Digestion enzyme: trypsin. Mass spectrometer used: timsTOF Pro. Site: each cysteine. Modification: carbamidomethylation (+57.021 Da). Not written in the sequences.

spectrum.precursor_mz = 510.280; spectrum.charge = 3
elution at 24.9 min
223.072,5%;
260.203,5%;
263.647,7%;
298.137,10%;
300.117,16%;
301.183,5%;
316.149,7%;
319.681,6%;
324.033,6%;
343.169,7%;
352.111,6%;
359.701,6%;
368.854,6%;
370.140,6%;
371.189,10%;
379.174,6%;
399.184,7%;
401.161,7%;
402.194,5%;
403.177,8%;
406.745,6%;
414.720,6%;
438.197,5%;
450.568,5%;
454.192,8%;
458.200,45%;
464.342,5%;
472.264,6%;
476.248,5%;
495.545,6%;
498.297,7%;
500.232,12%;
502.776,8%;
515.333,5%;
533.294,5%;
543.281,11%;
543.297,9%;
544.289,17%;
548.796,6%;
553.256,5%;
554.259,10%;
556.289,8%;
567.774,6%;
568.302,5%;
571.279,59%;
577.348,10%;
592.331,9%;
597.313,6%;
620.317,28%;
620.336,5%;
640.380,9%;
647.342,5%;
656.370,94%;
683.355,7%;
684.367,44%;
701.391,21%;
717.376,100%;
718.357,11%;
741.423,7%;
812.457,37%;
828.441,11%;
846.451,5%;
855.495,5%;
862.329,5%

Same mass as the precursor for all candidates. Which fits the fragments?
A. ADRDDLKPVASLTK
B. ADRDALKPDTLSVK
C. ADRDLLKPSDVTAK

It is C, ADRDLLKPSDVTAK. Number of matched b and y ions: 2 for A, 2 for B and 9 for C.

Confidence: 0.99
Ion assignments: 298.137 is internal DVT-H2O | 300.117 is internal PSD | 301.183 is y3-H2O | 316.149 is internal DVT | 343.169 is b3 | 399.184 is internal PSDV | 414.720 is y8-NH3++ | 458.200 is b4 | 500.232 is internal PSDVT | 533.294 is y5 | 554.259 is b5-NH3 | 556.289 is b10++ | 571.279 is b5 | 597.313 is b11-NH3++ | 620.317 is y6 | 647.342 is b12-H2O++ | 656.370 is a6 | 683.355 is b13-NH3++ | 684.367 is b6 | 717.376 is y7 | 812.457 is b7 | 828.441 is y8-NH3